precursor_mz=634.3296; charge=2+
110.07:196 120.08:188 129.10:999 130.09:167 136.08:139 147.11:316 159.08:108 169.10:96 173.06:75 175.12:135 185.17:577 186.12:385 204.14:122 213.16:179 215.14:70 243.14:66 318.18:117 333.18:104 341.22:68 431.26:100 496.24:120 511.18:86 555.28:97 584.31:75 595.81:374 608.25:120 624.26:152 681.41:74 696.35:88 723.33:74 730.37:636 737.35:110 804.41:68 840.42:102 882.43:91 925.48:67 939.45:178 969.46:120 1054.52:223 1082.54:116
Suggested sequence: GKLEDAVSYGTK
Match confidence: 0.90
Next best: none close
Molecular formula: C55H90N14O20 | Precursor error: -0.7 ppm | Share of listed intensity explained: 35% | Cleavages seen: 5 of 11 | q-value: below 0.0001 | Stretches of unproven order: G1-K2, D5-V7, S8-T11
Annotated peaks: 129.10 [y1-H2O], 130.09 [y1-NH3], 136.08 [Y immonium], 147.11 [y1], 169.10 [b2-NH3], 186.12 [b2], 555.28 [y5], 840.42 [y8], 969.46 [y9], 1082.54 [y10]

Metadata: The protein sample was treated with trypsin for digestion. Fragmentation mode: HCD.